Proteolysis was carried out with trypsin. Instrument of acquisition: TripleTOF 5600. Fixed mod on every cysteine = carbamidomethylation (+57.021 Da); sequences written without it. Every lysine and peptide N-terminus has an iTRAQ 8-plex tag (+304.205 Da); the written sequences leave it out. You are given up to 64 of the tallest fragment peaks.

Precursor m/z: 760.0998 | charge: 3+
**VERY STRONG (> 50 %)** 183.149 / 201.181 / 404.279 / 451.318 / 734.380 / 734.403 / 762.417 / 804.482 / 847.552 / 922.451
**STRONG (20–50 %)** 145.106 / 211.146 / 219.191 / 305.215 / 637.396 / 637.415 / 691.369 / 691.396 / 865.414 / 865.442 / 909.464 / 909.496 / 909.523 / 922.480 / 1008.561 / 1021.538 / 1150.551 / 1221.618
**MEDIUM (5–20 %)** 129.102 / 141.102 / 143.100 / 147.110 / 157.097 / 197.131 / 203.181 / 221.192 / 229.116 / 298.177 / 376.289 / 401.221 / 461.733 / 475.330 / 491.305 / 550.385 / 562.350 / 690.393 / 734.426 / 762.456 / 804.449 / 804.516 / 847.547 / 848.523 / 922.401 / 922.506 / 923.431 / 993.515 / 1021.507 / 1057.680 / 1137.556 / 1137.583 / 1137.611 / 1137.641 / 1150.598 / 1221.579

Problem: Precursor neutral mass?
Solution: First m/z − 1.00728, then × 3: 2277.278 Da.

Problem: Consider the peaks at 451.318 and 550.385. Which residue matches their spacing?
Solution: Observed 99.067, residue mass 99.068, matched to valine (V).

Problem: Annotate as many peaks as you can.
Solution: {"451.318": "y1", "550.385": "y2", "637.415": "y3", "847.552": "y5", "1057.680": "y7", "404.279": "b1", "491.305": "b2", "734.403": "b4", "865.442": "b5", "922.451": "b6", "1021.538": "b7", "1150.551": "b8", "1221.618": "b9", "376.289": "a1", "298.177": "PIS internal"}

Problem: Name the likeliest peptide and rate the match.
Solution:
1) VSQDMGVEAPIPISVK | 99%

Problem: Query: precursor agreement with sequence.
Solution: With a calculated m/z of 760.1027, the error comes to -3.9 ppm.

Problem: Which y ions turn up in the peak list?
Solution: y1, y2, y3, y5 and y7.

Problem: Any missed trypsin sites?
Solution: Zero.